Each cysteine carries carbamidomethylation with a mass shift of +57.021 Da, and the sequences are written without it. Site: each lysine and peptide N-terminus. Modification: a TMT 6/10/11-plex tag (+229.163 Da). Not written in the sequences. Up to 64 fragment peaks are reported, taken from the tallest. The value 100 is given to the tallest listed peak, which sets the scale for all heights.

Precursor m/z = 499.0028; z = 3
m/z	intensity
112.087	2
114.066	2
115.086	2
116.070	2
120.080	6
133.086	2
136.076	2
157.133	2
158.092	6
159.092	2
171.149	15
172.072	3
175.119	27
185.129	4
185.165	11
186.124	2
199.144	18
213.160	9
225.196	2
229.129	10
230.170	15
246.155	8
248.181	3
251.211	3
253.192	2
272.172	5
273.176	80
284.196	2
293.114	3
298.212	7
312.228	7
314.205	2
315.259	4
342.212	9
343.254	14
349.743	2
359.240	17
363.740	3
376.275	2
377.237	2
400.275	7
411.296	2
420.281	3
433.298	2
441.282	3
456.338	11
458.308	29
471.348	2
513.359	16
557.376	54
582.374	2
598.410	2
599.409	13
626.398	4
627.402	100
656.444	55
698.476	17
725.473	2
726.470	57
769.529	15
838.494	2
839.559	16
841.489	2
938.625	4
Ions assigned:
112.087  imm(R-NH3)
157.133  int LA-CO
158.092  y1-NH3
171.149  int VV-CO
172.072  int GN
175.119  y1
185.129  int LA
185.165  int VL-CO
199.144  int VV
213.160  int VL
229.129  y2-NH3
230.170  cleaved tag
246.155  y2
284.196  int VLA
298.212  int VVV
312.228  int VLV
315.259  a1
342.212  y3-NH3
343.254  b1
359.240  y3
411.296  int VLVV
441.282  y4-NH3
456.338  b2
458.308  y4
513.359  b3
557.376  y5
599.409  a4
627.402  b4
656.444  y6
698.476  a5
726.470  b5
769.529  y7
839.559  b6
938.625  b7
Proposed peptide: LLGNVLVVVLAR
Probability: 99%
Competing matches: none close
Modifications: only the fixed ones | Molecular formula: C67[13C]4H128N17[15N]O16 | Matched intensity: 79% | Observed mass: 1493.987 Da | Residues the ladder does not order: none

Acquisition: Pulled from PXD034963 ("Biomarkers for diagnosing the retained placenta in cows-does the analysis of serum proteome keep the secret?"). Sample from Bos taurus. Experimental condition: material: serum; time: 12-24 h after calving; mixed groups: retained placenta and physiologic puerperium samples plus pooled internal standard. Peptides were produced with trypsin as the protease. MS/MS acquired on Q Exactive.